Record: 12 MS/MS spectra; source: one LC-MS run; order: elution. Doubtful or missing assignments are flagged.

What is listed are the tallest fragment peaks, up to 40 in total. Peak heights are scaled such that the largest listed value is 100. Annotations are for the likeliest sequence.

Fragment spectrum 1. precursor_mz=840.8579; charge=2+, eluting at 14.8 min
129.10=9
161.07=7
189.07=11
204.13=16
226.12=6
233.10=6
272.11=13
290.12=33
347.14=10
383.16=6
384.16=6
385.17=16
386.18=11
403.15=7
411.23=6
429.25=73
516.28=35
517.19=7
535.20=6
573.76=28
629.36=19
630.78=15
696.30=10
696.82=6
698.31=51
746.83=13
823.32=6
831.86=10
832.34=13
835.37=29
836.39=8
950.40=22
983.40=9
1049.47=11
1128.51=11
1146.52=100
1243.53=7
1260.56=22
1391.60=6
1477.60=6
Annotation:
| m/z | ion |
|---|---|
| 129.10 | y1-H2O+ |
| 161.07 | a2+ |
| 189.07 | b2+ |
| 204.13 | y2+ |
| 233.10 | int(MT) |
| 272.11 | b3-H2O+ |
| 290.12 | b3+ |
| 347.14 | int(TMN) |
| 403.15 | b4-H2O+ |
| 517.19 | b5-H2O+ |
| 535.20 | b5+ |
| 573.76 | y12++ |
| 630.78 | y13++ |
| 696.30 | y14++ |
| 698.31 | y8+ |
| 746.83 | y15++ |
| 831.86 | p-H2O++ |
| 832.34 | p-NH3++ |
| 835.37 | y9+ |
| 950.40 | y10+ |
| 983.40 | b9+ |
| 1049.47 | y11+ |
| 1128.51 | y12-H2O+ |
| 1146.52 | y12+ |
| 1243.53 | y13-NH3+ |
| 1260.56 | y13+ |
| 1391.60 | y14+ |
Candidate: GMTMNPVDHPN(-nh3)GGGEGK
Match confidence: 70%
Alternative assignments: something unlisted (30%)

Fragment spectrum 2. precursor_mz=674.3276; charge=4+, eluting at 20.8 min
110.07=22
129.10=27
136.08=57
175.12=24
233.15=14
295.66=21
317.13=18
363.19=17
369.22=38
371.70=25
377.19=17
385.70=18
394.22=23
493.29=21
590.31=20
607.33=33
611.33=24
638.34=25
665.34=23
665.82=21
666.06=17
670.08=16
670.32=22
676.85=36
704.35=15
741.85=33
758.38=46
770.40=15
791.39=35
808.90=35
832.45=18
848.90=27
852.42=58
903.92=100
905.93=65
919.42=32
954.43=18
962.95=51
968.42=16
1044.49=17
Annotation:
| m/z | ion |
|---|---|
| 110.07 | Imm-H |
| 136.08 | Imm-Y |
| 175.12 | y1+ |
| 295.66 | b6-NH3++ |
| 369.22 | y3+ |
| 385.70 | b7++ |
| 394.22 | b4+ |
| 493.29 | b5+ |
| 590.31 | b6-NH3+ |
| 607.33 | b6+ |
| 741.85 | y13++ |
| 770.40 | b7+ |
| 791.39 | y14++ |
| 848.90 | y15++ |
| 905.93 | y16++ |
| 954.43 | y17-NH3++ |
| 962.95 | y17++ |
| 1044.49 | y18++ |
Candidate: KGHAVNYNNDVCVVVSM(ox)E(-h2o)HKCPPR
Match confidence: 20%
Alternative assignments: KGHAVNYNNDVCVVVS(-h2o)M(ox)EHKCPPR (15%); something unlisted (65%)
Positional isomers that this scan does not fully resolve.

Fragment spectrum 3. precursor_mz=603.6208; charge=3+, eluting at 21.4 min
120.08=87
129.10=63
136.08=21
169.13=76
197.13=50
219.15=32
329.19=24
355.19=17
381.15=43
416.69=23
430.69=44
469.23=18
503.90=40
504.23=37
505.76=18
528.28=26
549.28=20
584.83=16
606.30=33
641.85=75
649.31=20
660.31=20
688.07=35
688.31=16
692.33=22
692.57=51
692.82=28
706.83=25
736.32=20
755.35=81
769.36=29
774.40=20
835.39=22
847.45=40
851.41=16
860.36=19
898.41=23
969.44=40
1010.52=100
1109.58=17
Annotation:
| m/z | ion |
|---|---|
| 136.08 | Imm-Y |
| 329.19 | y3+ |
| 503.90 | y14+++ |
| 549.28 | y5+ |
| 606.30 | y6+ |
| 649.31 | y12++ |
| 706.83 | y13++ |
| 755.35 | y14++ |
| 769.36 | y7+ |
| 898.41 | y8+ |
| 969.44 | y9+ |
Candidate: ADIPDAEKAEYGGYPGR
Match confidence: 99%
Molecular formula: C79H117N21O28
Calculated mass: 1807.8377 Da
Share of listed intensity explained: 25%
Cleavages seen: 9 of 16
Protein: TraB/GumN family protein (Amuc_1419, B2UKW9)
Organism: Akkermansia muciniphila
Termini: one end was not made by the enzyme
Order taken from the database: A1-I3, A6-K8, G13-Y14, P15-R17

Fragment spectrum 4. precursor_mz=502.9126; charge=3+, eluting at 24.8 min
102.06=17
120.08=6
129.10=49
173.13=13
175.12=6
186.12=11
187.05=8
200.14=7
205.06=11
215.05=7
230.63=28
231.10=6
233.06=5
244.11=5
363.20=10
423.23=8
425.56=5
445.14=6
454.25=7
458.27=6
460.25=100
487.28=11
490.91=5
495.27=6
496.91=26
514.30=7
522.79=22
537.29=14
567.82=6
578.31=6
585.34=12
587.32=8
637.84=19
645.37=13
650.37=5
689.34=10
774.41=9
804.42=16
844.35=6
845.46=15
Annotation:
| m/z | ion |
|---|---|
| 102.06 | a1+ |
| 175.12 | y1+ |
| 186.12 | int(GK) |
| 200.14 | int(AK) |
| 205.06 | a2+ |
| 215.05 | b2-H2O+ |
| 230.63 | y4++ |
| 231.10 | int(TE) |
| 233.06 | b2+ |
| 363.20 | y3+ |
| 423.23 | y8++ |
| 425.56 | y12+++ |
| 445.14 | b4-H2O+ |
| 460.25 | y4+ |
| 487.28 | y9++ |
| 496.91 | p-H2O+++ |
| 522.79 | y10++ |
| 578.31 | y11-H2O++ |
| 587.32 | y11++ |
| 637.84 | y12++ |
| 645.37 | y6+ |
| 689.34 | y13++ |
| 774.41 | y7+ |
| 844.35 | b8-H2O+ |
| 845.46 | y8+ |
Candidate: ECTEAKAEGKPTSR
Match confidence: 99%
Molecular formula: C60H103N19O24S
Calculated mass: 1505.7144 Da
Share of listed intensity explained: 69%
Cleavages seen: 11 of 13
Protein: Large ribosomal subunit protein bL33 (rpmG, B2ULP6)
Organism: Akkermansia muciniphila
Termini: one end was not made by the enzyme
Order taken from the database: G9-K10, T12-S13

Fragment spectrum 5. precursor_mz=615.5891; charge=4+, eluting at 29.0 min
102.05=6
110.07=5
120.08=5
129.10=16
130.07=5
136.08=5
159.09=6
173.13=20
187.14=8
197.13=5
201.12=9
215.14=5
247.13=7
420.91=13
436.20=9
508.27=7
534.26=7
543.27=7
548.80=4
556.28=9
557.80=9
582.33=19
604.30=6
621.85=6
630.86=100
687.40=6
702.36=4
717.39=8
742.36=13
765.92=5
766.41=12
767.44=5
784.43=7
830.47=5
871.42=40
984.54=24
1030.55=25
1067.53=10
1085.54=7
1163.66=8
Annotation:
| m/z | ion |
|---|---|
| 102.05 | Imm-E |
| 110.07 | Imm-H |
| 129.10 | y1-H2O+ |
| 159.09 | Imm-W |
| 187.14 | int(IT-CO) |
| 197.13 | int(IT-H2O) |
| 215.14 | int(IT) |
| 420.91 | y12+++ |
| 436.20 | b7++ |
| 534.26 | b9-H2O++ |
| 543.27 | b9++ |
| 556.28 | b5+ |
| 582.33 | y11++ |
| 621.85 | y12-H2O++ |
| 630.86 | y12++ |
| 687.40 | y13++ |
| 742.36 | b6+ |
| 1067.53 | b9-H2O+ |
| 1085.54 | b9+ |
| 1163.66 | y11+ |
Candidate: NERGVWEITLPPDALAHGQKVK via the M+1 peak
Match confidence: 90%
Molecular formula: C110H176N32O32
Calculated mass: 2457.3128 Da
Share of listed intensity explained: 55%
Cleavages seen: 6 of 21
Protein: 1,4-alpha-glucan branching enzyme (Amuc_1751, B2UML3)
Organism: Akkermansia muciniphila
Order taken from the database: N1-V5, I8-T9, P12-K22

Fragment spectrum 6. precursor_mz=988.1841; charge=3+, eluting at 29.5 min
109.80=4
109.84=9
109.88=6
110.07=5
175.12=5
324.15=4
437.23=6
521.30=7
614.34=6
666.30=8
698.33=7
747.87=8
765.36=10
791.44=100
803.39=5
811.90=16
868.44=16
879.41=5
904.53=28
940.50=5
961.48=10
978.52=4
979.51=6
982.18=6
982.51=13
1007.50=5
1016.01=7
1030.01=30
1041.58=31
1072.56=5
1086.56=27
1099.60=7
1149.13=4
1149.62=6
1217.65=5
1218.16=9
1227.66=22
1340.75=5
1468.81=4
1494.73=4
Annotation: none made
Candidate: none found

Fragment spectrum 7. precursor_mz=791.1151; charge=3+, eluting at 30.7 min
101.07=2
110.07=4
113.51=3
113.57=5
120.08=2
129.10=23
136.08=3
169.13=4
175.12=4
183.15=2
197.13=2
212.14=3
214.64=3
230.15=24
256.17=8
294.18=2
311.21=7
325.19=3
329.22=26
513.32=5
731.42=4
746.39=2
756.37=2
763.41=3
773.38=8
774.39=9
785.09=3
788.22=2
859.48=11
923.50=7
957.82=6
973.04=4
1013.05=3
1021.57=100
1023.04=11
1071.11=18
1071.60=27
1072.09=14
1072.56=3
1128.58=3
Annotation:
| m/z | ion |
|---|---|
| 101.07 | Imm-Q |
| 120.08 | Imm-F |
| 136.08 | Imm-Y |
| 169.13 | int(VP-CO) |
| 175.12 | y1+ |
| 197.13 | int(VP) |
| 212.14 | b2-H2O+ |
| 230.15 | b2+ |
| 311.21 | b3-H2O+ |
| 325.19 | int(PVQ) |
| 329.22 | b3+ |
| 513.32 | y5+ |
| 731.42 | y7+ |
| 859.48 | y16++ |
| 923.50 | y17++ |
| 973.04 | y18++ |
| 1013.05 | y19-NH3++ |
| 1021.57 | y19++ |
| 1071.11 | y20++ |
Candidate: TKVPVQPLRISGAYEAFPIGAR via the M+1 peak
Match confidence: 90%
Molecular formula: C109H176N30O29
Calculated mass: 2369.3219 Da
Share of listed intensity explained: 62%
Cleavages seen: 8 of 21
Protein: Phospholipid/glycerol acyltransferase (Amuc_0595, B2UPF5)
Organism: Akkermansia muciniphila
Order taken from the database: T1-K2, P7-E15, A16-F17, P18-A21

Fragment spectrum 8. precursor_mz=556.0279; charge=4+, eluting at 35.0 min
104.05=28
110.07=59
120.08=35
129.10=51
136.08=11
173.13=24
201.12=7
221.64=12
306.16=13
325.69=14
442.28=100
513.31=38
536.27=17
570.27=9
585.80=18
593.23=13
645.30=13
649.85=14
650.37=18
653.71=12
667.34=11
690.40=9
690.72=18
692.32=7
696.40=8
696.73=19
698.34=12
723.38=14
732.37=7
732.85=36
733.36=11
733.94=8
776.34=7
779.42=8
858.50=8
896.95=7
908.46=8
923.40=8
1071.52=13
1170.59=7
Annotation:
| m/z | ion |
|---|---|
| 104.05 | Imm-M |
| 110.07 | Imm-H |
| 120.08 | Imm-F |
| 129.10 | a2+ |
| 136.08 | Imm-Y |
| 221.64 | y4++ |
| 325.69 | y6++ |
| 442.28 | y4+ |
| 513.31 | y5+ |
| 536.27 | y9++ |
| 570.27 | b15+++ |
| 585.80 | y10++ |
| 645.30 | b7+ |
| 649.85 | y11++ |
| 723.38 | y12++ |
| 776.34 | b8+ |
| 779.42 | y7+ |
| 908.46 | y8+ |
| 923.40 | b9+ |
| 1071.52 | y9+ |
| 1170.59 | y10+ |
Candidate: GVSGFNT(-h2o)MFKVYEEHAPLGR
Match confidence: 55%
Alternative assignments: GVS(-h2o)GFNTMFKVYEEHAPLGR (30%); something unlisted (15%)
Positional isomers that this scan does not fully resolve.
Protein: Enoyl-[acyl-carrier-protein] reductase [NADH] (Amuc_1642, B2UM18)
Organism: Akkermansia muciniphila

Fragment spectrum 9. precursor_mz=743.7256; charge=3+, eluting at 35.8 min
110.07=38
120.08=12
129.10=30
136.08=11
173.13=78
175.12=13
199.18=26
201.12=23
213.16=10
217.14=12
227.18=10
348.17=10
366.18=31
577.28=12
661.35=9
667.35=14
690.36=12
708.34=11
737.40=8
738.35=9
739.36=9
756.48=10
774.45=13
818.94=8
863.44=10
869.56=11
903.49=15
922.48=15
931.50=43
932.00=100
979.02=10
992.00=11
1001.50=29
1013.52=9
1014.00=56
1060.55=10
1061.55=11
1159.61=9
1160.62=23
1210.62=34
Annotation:
| m/z | ion |
|---|---|
| 120.08 | Imm-F |
| 175.12 | y1+ |
| 199.18 | a2+ |
| 227.18 | b2+ |
| 661.35 | y11-NH3++ |
| 992.00 | b17++ |
| 1001.50 | y17++ |
| 1210.62 | y10+ |
Candidate: LLCDAFNLKPTNFKEFTAR via the M+1 peak
Match confidence: 60%
Alternative assignments: something unlisted (40%)

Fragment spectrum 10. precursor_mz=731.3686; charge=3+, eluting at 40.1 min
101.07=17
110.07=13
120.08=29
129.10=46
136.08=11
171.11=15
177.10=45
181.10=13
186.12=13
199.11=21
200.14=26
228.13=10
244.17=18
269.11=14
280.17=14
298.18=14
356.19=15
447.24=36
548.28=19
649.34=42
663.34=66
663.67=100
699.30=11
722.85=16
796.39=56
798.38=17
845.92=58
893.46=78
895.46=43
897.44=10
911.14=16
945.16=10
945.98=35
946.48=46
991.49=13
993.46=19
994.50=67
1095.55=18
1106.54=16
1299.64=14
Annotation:
| m/z | ion |
|---|---|
| 120.08 | Imm-F |
| 171.11 | int(PT-CO) |
| 177.10 | a2+ |
| 181.10 | int(PT-H2O) |
| 186.12 | int(GK) |
| 199.11 | int(PT) |
| 280.17 | int(PTV-H2O) |
| 298.18 | int(PTV) |
| 447.24 | y9++ |
| 649.34 | y7+ |
| 663.34 | y20+++ |
| 663.67 | y20+++ M+1 |
| 722.85 | y15++ |
| 796.39 | y16++ |
| 845.92 | y17++ |
| 893.46 | y9+ |
| 895.46 | y18++ |
| 945.98 | y19++ |
| 946.48 | y19++ M+1 |
| 994.50 | y20++ |
| 1299.64 | b13+ |
Candidate: GFPTVVFADASGKPFGGFVGGR, carrying a sodium ion in place of a proton (+21.982 Da) at an undetermined site
Match confidence: 40%
Alternative assignments: something unlisted (60%)

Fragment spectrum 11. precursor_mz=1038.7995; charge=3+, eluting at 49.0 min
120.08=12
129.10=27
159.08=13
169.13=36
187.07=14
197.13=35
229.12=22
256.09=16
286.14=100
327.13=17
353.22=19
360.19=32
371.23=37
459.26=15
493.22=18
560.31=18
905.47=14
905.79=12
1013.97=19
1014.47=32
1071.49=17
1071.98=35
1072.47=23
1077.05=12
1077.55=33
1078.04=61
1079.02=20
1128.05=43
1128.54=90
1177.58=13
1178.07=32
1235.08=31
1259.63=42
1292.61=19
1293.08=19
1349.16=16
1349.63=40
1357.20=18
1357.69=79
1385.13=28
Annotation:
| m/z | ion |
|---|---|
| 120.08 | Imm-F |
| 159.08 | a2+ |
| 187.07 | b2+ |
| 256.09 | b3-H2O+ |
| 327.13 | b4-H2O+ |
| 493.22 | y4+ |
| 1013.97 | y16++ |
| 1014.47 | y16++ M+1 |
| 1071.49 | y17++ |
| 1128.05 | y18++ |
| 1128.54 | y18++ M+1 |
| 1177.58 | y19++ |
| 1178.07 | y19++ M+1 |
| 1235.08 | y20++ |
| 1292.61 | y21++ |
| 1349.63 | y22++ |
| 1385.13 | y23++ |
Candidate: DASAANDN(deam)VIDNFEQIFRHYSPDTNCR via the M+1 peak
Match confidence: 40%
Alternative assignments: DASAANDNVIDN(deam)FEQIFRHYSPDTNCR via the M+1 peak (5%); something unlisted (55%)

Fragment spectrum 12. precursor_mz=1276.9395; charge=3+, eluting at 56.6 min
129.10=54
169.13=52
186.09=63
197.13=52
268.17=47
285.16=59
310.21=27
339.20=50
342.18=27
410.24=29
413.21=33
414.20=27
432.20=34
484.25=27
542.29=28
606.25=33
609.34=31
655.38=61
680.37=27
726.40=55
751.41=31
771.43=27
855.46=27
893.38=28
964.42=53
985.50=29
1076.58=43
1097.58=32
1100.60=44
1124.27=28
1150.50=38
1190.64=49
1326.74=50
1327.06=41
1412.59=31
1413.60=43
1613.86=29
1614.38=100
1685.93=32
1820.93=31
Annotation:
| m/z | ion |
|---|---|
| 186.09 | b2+ |
| 285.16 | b3+ |
| 310.21 | int(IPV) |
| 432.20 | y4+ |
| 606.25 | y5+ |
| 893.38 | y7+ |
| 964.42 | y8+ |
| 1150.50 | y9+ |
| 1412.59 | y11+ |
| 1413.60 | y11+ M+1 |
Candidate: ANVFSEANFEDEVLKSDIPVLVDFWATWC(pam)GPCR
Match confidence: 40%
Alternative assignments: something unlisted (60%)

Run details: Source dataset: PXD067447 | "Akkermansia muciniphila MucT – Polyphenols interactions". The sample analysed here came from Akkermansia muciniphila ATCC BAA-835. Recorded for this sample: strain: MucT (ATCC BAA-835); material: cells; medium: basal medium; treatment: vehicle control; time: 21 h. The digestion used trypsin. Mass spectrometer Orbitrap Exploris 480, fragmentation HCD.